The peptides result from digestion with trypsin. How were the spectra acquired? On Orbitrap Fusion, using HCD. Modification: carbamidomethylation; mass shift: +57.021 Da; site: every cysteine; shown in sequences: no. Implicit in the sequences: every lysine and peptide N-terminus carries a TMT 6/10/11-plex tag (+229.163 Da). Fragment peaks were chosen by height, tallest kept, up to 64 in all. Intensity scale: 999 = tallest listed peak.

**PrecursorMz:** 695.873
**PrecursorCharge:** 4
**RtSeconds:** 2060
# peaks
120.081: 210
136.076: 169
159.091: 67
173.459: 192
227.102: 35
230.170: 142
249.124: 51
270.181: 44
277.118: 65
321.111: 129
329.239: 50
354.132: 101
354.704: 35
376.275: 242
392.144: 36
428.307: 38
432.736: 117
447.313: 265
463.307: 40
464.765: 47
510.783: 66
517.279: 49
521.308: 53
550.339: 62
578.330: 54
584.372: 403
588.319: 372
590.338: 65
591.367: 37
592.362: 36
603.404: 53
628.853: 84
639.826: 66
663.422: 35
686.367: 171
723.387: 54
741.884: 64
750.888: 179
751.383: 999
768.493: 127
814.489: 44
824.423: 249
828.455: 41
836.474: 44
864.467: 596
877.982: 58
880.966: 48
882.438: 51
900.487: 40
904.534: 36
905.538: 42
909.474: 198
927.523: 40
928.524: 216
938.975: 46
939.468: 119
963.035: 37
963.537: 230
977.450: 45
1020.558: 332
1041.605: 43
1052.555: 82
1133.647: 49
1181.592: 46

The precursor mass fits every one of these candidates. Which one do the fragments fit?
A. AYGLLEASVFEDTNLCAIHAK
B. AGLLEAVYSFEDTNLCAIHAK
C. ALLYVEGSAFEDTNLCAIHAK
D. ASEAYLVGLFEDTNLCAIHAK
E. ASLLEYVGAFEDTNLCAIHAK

ASEAYLVGLFEDTNLCAIHAK, listed as D.

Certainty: 99%
Peak annotations:
120.081 → imm. F
136.076 → imm. Y
230.170 → whole tag
249.124 → int(FE-CO)
270.181 → int(LVG)
277.118 → int(FE)
376.275 → y1
392.144 → int(FED)
447.313 → y2
464.765 → y6^2+
517.279 → b3
521.308 → y7^2+
578.330 → y8^2+
584.372 → y3
588.319 → b4
628.853 → y9^2+
686.367 → y10^2+
723.387 → a5
741.884 → y11-H2O^2+
750.888 → y11^2+
751.383 → b5
768.493 → y5
824.423 → y12^2+
836.474 → a6
864.467 → b6
880.966 → y13^2+
909.474 → y14^2+
928.524 → y6
963.537 → b7
1020.558 → b8
1041.605 → y7
1133.647 → b9